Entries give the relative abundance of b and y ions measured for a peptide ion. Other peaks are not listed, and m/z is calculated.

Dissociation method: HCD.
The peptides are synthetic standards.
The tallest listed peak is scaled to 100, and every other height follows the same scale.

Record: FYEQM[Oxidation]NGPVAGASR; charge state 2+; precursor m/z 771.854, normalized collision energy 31
(175.119, 71)[y(1)] (262.151, 22)[y(2)] (311.139, 75)[b(2)] (329.188, 7)[y(7)^2] (333.188, 12)[y(3)]
(357.698, 2)[y(8)^2] (390.210, 45)[y(4)] (440.182, 21)[b(3)] (461.247, 100)[y(5)] (560.315, 12)[y(6)]
(568.240, 13)[b(4)] (657.368, 25)[y(7)] (714.389, 53)[y(8)] (715.276, 1)[b(5)] (975.468, 4)[y(10)]

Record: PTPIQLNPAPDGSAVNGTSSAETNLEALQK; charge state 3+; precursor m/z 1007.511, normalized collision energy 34
(147.113, 100)[y(1)] (275.171, 22)[y(2)] (388.255, 36)[y(3)] (459.293, 51)[y(4)] (650.387, 64)[b(6)]
(764.430, 76)[b(7)] (916.510, 68)[y(8)] (932.520, 75)[b(9)] (1045.552, 49)[y(9)] (1203.622, 50)[y(11)]
(1290.654, 59)[y(12)] (1448.723, 49)[y(14)] (1562.766, 38)[y(15)]

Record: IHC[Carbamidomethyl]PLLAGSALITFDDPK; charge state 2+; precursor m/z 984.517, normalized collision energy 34
(147.113, 13)[y(1)] (244.166, 67)[y(2)] (251.150, 100)[b(2)] (359.193, 4)[y(3)] (411.181, 95)[b(3)]
(474.219, 4)[y(4)] (508.234, 3)[b(4)] (621.288, 5)[y(5)] (621.318, 5)[b(5)] (722.336, 16)[y(6)]
(734.402, 7)[b(6)] (805.424, 4)[b(15)^2] (805.439, 4)[b(7)] (835.420, 7)[y(7)] (859.445, 3)[y(16)^2]
(948.504, 5)[y(8)] (1019.541, 5)[y(9)] (1020.530, 6)[b(10)] (1106.573, 4)[y(10)] (1133.614, 5)[b(11)]
(1163.594, 19)[y(11)] (1234.631, 19)[y(12)] (1347.715, 10)[y(13)] (1557.852, 18)[y(15)] (1717.883, 4)[y(16)]

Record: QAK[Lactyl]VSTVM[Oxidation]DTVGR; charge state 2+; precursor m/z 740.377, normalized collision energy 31
(175.119, 46)[y(1)] (200.103, 22)[b(2)] (232.140, 29)[y(2)] (400.219, 46)[b(3)] (432.257, 23)[y(4)]
(499.287, 20)[b(4)] (547.283, 20)[y(5)] (586.320, 2)[b(5)] (653.321, 1)[b(12)^2] (676.348, 1)[y(12)^2]
(694.319, 11)[y(6)] (793.387, 13)[y(7)] (894.435, 20)[y(8)] (981.467, 100)[y(9)] (1080.535, 47)[y(10)]
(1280.651, 18)[y(11)]

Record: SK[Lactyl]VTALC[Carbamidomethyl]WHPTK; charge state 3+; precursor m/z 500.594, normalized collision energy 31
(147.113, 70)[y(1)] (241.640, 1)[y(4)^2] (244.639, 1)[b(4)^2] (248.160, 42)[y(2)] (288.155, 100)[b(2)]
(345.213, 74)[y(3)] (387.224, 12)[b(3)] (482.272, 47)[y(4)] (559.309, 8)[b(5)] (578.284, 2)[b(9)^2]
(606.813, 11)[y(10)^2] (626.811, 6)[b(10)^2] (668.352, 22)[y(5)] (672.393, 6)[b(6)] (828.382, 9)[y(6)]
(832.423, 1)[b(7)] (1212.619, 2)[y(10)]

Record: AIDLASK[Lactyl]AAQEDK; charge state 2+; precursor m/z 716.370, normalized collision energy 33
(147.113, 17)[y(1)] (185.128, 39)[b(2)] (262.140, 9)[y(2)] (300.155, 100)[b(3)] (391.182, 12)[y(3)]
(413.239, 9)[b(4)] (457.253, 3)[b(9)^2] (474.735, 3)[y(8)^2] (484.277, 5)[b(5)] (519.241, 18)[y(4)]
(590.278, 37)[y(5)] (661.315, 42)[y(6)] (861.431, 16)[y(7)] (948.463, 68)[y(8)] (1019.500, 63)[y(9)]
(1132.584, 16)[y(10)] (1247.611, 36)[y(11)]

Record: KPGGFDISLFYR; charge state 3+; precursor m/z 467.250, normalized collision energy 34
(175.119, 29)[y(1)] (226.155, 7)[b(2)] (243.129, 2)[y(3)^2] (283.176, 1)[b(3)] (299.671, 1)[y(4)^2]
(301.650, 1)[b(6)^2] (338.182, 29)[y(2)] (340.198, 2)[b(4)] (401.708, 2)[b(8)^2] (485.251, 100)[y(3)]
(487.266, 14)[b(5)] (559.287, 3)[y(9)^2] (598.335, 48)[y(4)] (602.293, 78)[b(6)] (685.367, 67)[y(5)]
(715.377, 22)[b(7)] (798.451, 2)[y(6)] (802.409, 14)[b(8)] (913.478, 1)[y(7)] (915.493, 2)[b(9)]

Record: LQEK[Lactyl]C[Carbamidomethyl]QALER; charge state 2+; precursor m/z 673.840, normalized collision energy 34
(175.119, 49)[y(1)] (242.150, 100)[b(2)] (304.162, 22)[y(2)] (371.193, 21)[b(3)] (417.246, 21)[y(3)]
(488.283, 30)[y(4)] (571.309, 5)[b(4)] (616.341, 32)[y(5)]

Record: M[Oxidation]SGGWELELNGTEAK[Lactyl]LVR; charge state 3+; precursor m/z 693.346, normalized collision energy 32
(175.119, 100)[y(1)] (235.075, 8)[b(2)] (274.187, 26)[y(2)] (292.096, 6)[b(3)] (294.197, 15)[y(4)^2]
(387.271, 23)[y(3)] (473.272, 15)[y(8)^2] (535.197, 20)[b(5)] (586.835, 4)[y(10)^2] (587.388, 14)[y(4)]
(658.425, 49)[y(5)] (664.240, 29)[b(6)] (777.324, 19)[b(7)] (787.467, 29)[y(6)] (865.460, 2)[y(14)^2]
(888.515, 8)[y(7)] (902.925, 6)[b(16)^2] (906.366, 15)[b(8)] (945.536, 75)[y(8)] (952.459, 17)[b(17)^2]
(1019.450, 3)[b(9)] (1059.579, 23)[y(9)] (1133.493, 3)[b(10)]